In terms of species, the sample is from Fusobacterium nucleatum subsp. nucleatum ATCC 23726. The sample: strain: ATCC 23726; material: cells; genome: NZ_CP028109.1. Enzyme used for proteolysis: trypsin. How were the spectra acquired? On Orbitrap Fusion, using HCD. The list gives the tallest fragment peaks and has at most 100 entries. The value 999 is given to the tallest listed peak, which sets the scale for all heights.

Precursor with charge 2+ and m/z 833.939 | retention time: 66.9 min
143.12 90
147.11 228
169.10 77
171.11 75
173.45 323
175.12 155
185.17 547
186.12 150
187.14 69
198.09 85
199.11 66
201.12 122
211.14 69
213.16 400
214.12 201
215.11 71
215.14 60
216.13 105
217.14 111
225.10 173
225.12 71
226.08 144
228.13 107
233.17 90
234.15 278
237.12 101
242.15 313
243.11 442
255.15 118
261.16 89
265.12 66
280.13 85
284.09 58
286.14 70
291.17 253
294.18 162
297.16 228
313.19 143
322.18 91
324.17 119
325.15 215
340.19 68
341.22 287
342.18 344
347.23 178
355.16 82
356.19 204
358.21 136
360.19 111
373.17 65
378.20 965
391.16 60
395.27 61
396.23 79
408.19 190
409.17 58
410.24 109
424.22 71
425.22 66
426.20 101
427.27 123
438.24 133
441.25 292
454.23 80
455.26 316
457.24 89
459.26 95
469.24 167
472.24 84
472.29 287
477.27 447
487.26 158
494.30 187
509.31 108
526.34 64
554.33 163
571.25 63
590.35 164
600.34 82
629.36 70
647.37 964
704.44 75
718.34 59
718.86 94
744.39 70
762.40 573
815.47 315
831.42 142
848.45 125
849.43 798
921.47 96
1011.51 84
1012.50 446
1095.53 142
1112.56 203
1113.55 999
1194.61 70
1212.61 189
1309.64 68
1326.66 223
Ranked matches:
1) VLQNVTYSN[Deamidated]GLVSGSK	high
Chemical formula: C72H119N19O26
Share of listed intensity explained: 64%
Bond coverage: 14 of 15
Neutral mass: 1665.863 Da
Interpreted peaks: 147.11 is y1; 234.15 is y2; 291.17 is y3; 378.20 is y4; 477.27 is y5; 590.35 is y6; 647.37 is y7; 762.40 is y8; 849.43 is y9; 425.22 is y9^2; 1012.50 is y10; 1113.55 is y11; 1212.61 is y12; 1326.66 is y13; 213.16 is b2; 341.22 is b3; 455.26 is b4; 554.33 is b5; 216.13 is y2-H2O; 360.19 is y4-H2O; 459.26 is y5-H2O; 629.36 is y7-H2O; 744.39 is y8-H2O; 831.42 is y9-H2O; 1095.53 is y11-H2O; 1194.61 is y12-H2O; 1309.64 is y13-NH3; 718.86 is y14-H2O^2; 438.24 is b4-NH3; 185.17 is a2; 427.27 is a4; 526.34 is a5; 143.12 is int GL-CO; 171.11 is int GL; 186.12 is int NV-CO; 201.12 is int VT; 214.12 is int NV; 215.11 is int QN-CO; 237.12 is int TY-CO; 242.15 is int LQ; 243.11 is int QN; 265.12 is int TY; 286.14 is int N[Deamidated]GL; 342.18 is int QNV; 356.19 is int LQN; 373.17 is int SN[Deamidated]GL